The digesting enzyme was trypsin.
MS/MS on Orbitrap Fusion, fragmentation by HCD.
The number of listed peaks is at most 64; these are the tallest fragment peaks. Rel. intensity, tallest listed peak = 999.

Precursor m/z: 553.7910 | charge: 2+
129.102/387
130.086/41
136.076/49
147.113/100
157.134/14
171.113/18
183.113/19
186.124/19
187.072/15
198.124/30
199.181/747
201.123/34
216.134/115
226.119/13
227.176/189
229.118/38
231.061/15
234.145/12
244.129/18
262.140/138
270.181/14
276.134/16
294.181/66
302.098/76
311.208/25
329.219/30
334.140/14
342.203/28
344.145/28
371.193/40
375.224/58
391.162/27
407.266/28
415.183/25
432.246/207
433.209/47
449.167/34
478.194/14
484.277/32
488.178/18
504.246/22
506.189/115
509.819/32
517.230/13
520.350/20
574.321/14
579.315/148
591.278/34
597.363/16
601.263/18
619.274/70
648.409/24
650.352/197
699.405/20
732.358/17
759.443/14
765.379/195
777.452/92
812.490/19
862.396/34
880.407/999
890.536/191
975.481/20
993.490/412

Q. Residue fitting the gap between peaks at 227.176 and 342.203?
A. Spacing 115.027 -> aspartate (D), residue mass 115.027.

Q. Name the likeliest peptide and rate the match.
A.
1. ILDDAFGIDK: 99%

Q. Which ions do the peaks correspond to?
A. y1-H2O 129.102, y1-NH3 130.086, y1 147.113, int(GI) 171.113, int(DA) 187.072, a2 199.181, int(LD-CO) 201.123, b2 227.176, int(LD) 229.118, int(DD) 231.061, y2-H2O 244.129, y2 262.140, int(AFG) 276.134, int(DDA) 302.098, int(DAF) 334.140, b3 342.203, int(LDD) 344.145, y3 375.224, int(DAFG) 391.162, int(LDDA) 415.183, y4 432.246, int(FGID) 433.209, int(DDAF) 449.167, y5 579.315, y6 650.352, b7 732.358, y7 765.379, y8-H2O 862.396, y8 880.407, y9-H2O 975.481, y9 993.490
Probably mixed in: SKLEQLLFK, charge 2, m/z 553.33; its peaks: b2 216.134, y2 294.181, b3 329.219, y3 407.266, y4 520.350, y5 648.409, b6 699.405, y6 777.452, b7 812.490, y7 890.536